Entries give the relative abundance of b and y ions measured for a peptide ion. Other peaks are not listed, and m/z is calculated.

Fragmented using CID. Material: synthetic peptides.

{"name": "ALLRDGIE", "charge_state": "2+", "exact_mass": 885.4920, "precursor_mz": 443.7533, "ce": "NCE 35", "peak_mz": [148.060, 185.128, 227.660, 261.145, 285.174, 295.151, 298.213, 313.685, 318.166, 351.693, 370.227, 408.235, 433.193, 454.314, 569.341, 589.294, 626.362, 702.378, 739.446], "intensity": [0.32, 0.29, 0.09, 0.04, 0.03, 0.02, 0.07, 0.05, 0.02, 0.10, 0.15, 0.10, 0.08, 0.13, 0.05, 0.21, 0.11, 0.89, 1.00], "ann": ["y1+", "b2+", "b4++", "y2+", "b5++", "y5++", "b3+", "b6++", "y3+", "y6++", "b7++", "y7++", "y4+", "b4+", "b5+", "y5+", "b6+", "y6+", "b7+"]}

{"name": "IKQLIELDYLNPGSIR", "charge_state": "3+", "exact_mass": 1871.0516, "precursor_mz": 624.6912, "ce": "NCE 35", "peak_mz": [242.186, 265.158, 288.203, 322.180, 363.231, 370.245, 375.235, 378.722, 419.773, 432.257, 460.253, 477.287, 483.329, 517.767, 529.309, 558.819, 574.309, 596.413, 615.361, 638.830, 643.352, 672.382, 695.372, 720.909, 725.456, 749.419, 751.914, 756.436, 792.935, 815.944, 838.540, 879.991, 919.500, 953.567, 1034.526, 1116.630, 1229.714, 1343.757], "intensity": [0.02, 0.19, 0.02, 0.09, 0.02, 0.02, 0.05, 0.03, 0.02, 0.09, 0.06, 0.06, 0.11, 0.04, 1.00, 0.17, 0.10, 0.44, 0.35, 0.10, 0.60, 0.68, 0.07, 0.03, 0.10, 0.04, 0.01, 0.16, 0.02, 0.04, 0.06, 0.02, 0.06, 0.07, 0.06, 0.13, 0.07, 0.07], "ann": ["b2+", "y5++", "y2+", "y6++", "b6++", "b3+", "y3+", "y7++", "b7++", "y4+", "y8++", "b8++", "b4+", "y9++", "y5+", "b9++", "y10++", "b5+", "b10++", "y11++", "y6+", "b11++", "y12++", "b12++", "b6+", "b13++", "y13++", "y7+", "b14++", "y14++", "b7+", "y15++", "y8+", "b8+", "y9+", "b9+", "b10+", "b11+"]}

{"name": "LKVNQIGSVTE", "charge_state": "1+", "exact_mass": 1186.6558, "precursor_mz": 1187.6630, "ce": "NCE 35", "peak_mz": [455.298, 492.230, 583.356, 605.314, 696.440, 733.373, 753.462, 840.494, 847.416, 939.562, 946.484, 1040.610, 1074.579], "intensity": [0.07, 0.02, 0.10, 0.07, 0.37, 0.03, 0.10, 0.20, 0.04, 1.00, 0.03, 0.40, 0.03], "ann": ["b4+", "y5+", "b5+", "y6+", "b6+", "y7+", "b7+", "b8+", "y8+", "b9+", "y9+", "b10+", "y10+"]}

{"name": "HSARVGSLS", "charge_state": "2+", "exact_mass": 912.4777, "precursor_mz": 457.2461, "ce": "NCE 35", "peak_mz": [219.134, 225.098, 226.622, 276.156, 296.135, 304.667, 348.183, 363.187, 404.725, 452.236, 551.305, 608.326, 618.357, 689.394, 695.358, 776.426, 808.442], "intensity": [0.04, 0.27, 0.03, 0.02, 0.02, 0.03, 0.16, 0.03, 1.00, 0.02, 0.05, 0.03, 0.08, 0.57, 0.04, 0.82, 0.06], "ann": ["y2+", "b2+", "b4++", "b5++", "b3+", "b6++", "b7++", "y4+", "b8++", "b4+", "b5+", "b6+", "y6+", "y7+", "b7+", "y8+", "b8+"]}

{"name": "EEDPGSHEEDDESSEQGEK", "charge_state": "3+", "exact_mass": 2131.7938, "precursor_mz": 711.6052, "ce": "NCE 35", "peak_mz": [231.121, 276.155, 333.177, 339.159, 374.119, 376.646, 382.675, 447.196, 461.235, 471.172, 504.709, 590.278, 620.715, 626.744, 677.310, 685.237, 691.266, 728.753, 752.285, 759.795, 764.342, 772.269, 803.311, 831.822, 836.790, 880.348, 881.327, 893.385, 900.819, 929.330, 937.862, 993.851, 1008.412, 1125.397], "intensity": [0.07, 0.02, 0.15, 0.06, 0.16, 0.09, 0.05, 0.12, 0.15, 0.02, 0.09, 0.43, 0.18, 0.05, 0.91, 0.21, 0.03, 0.06, 0.07, 0.11, 1.00, 0.07, 0.05, 0.11, 0.05, 0.56, 0.14, 0.30, 0.03, 0.06, 0.18, 0.29, 0.02, 0.02], "ann": ["y4++", "y2+", "y3+", "y6++", "b3+", "b7++", "y7++", "y8++", "y4+", "b4+", "y9++", "y5+", "b11++", "y11++", "y6+", "b12++", "y12++", "b13++", "b7+", "y13++", "y7+", "b14++", "y14++", "y15++", "b15++", "y16++", "b8+", "y8+", "b16++", "b17++", "y17++", "b18++", "y9+", "b10+"]}

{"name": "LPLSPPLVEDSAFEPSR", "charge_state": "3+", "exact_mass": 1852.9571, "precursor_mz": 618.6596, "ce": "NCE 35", "peak_mz": [211.144, 262.151, 318.161, 324.228, 353.680, 359.204, 397.196, 411.260, 454.709, 488.246, 508.313, 519.230, 568.765, 625.307, 635.315, 673.833, 706.352, 718.450, 722.359, 765.875, 793.384, 817.518, 822.417, 870.944, 908.411, 946.561, 1037.453, 1061.588, 1219.657], "intensity": [0.08, 0.05, 0.08, 0.08, 0.02, 0.65, 0.03, 0.23, 0.06, 0.61, 0.08, 0.09, 0.11, 0.03, 1.00, 0.03, 0.06, 0.85, 0.24, 0.15, 0.26, 0.89, 0.21, 0.05, 0.12, 0.42, 0.06, 0.03, 0.05], "ann": ["b2+", "y2+", "y5++", "b3+", "y6++", "y3+", "y7++", "b4+", "y8++", "y4+", "b5+", "y9++", "y10++", "y11++", "y5+", "y12++", "y6+", "b7+", "y13++", "y14++", "y7+", "b8+", "y15++", "y16++", "y8+", "b9+", "y9+", "b10+", "b12+"]}

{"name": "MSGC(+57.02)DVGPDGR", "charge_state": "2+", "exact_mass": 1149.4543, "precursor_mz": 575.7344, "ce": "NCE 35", "peak_mz": [175.119, 219.080, 232.140, 276.101, 347.167, 436.132, 438.187, 444.220, 466.698, 501.242, 510.214, 551.159, 600.310, 650.227, 707.249, 715.337, 804.302, 875.368, 919.328, 932.389, 976.350, 1019.421], "intensity": [0.01, 0.04, 0.09, 0.01, 0.04, 0.04, 0.02, 0.20, 0.14, 1.00, 0.13, 0.19, 0.22, 0.34, 0.09, 0.17, 0.02, 0.05, 0.09, 0.19, 0.02, 0.08], "ann": ["y1+", "b2+", "y2+", "b3+", "y3+", "b4+", "y8++", "y4+", "y9++", "y5+", "y10++", "b5+", "y6+", "b6+", "b7+", "y7+", "b8+", "y8+", "b9+", "y9+", "b10+", "y10+"]}

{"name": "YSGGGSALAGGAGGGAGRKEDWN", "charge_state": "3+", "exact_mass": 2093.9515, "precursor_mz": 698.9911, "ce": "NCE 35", "peak_mz": [251.103, 545.257, 580.236, 637.797, 666.308, 701.827, 702.834, 758.369, 764.357, 793.887, 837.403, 865.914, 888.917, 894.425, 922.935, 949.437, 966.451], "intensity": [0.05, 0.01, 0.01, 0.02, 0.13, 0.02, 0.02, 0.15, 0.04, 0.12, 0.07, 0.20, 0.05, 0.11, 1.00, 0.01, 0.23], "ann": ["b2+", "y10++", "b7+", "y13++", "y14++", "y15++", "b18++", "y16++", "b9+", "y17++", "y18++", "y19++", "b21++", "y20++", "y21++", "b12+", "y22++"]}

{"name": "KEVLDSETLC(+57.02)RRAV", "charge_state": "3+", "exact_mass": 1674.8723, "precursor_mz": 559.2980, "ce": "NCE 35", "peak_mz": [438.248, 470.297, 501.326, 502.769, 546.285, 585.324, 603.798, 660.340, 661.356, 709.875, 774.440, 779.904, 801.399], "intensity": [0.09, 0.01, 0.03, 0.01, 0.15, 0.03, 0.11, 0.24, 0.05, 0.64, 1.00, 0.08, 0.01], "ann": ["y7++", "b4+", "y4+", "y8++", "y9++", "b5+", "y10++", "y11++", "y5+", "y12++", "y6+", "b13++", "b7+"]}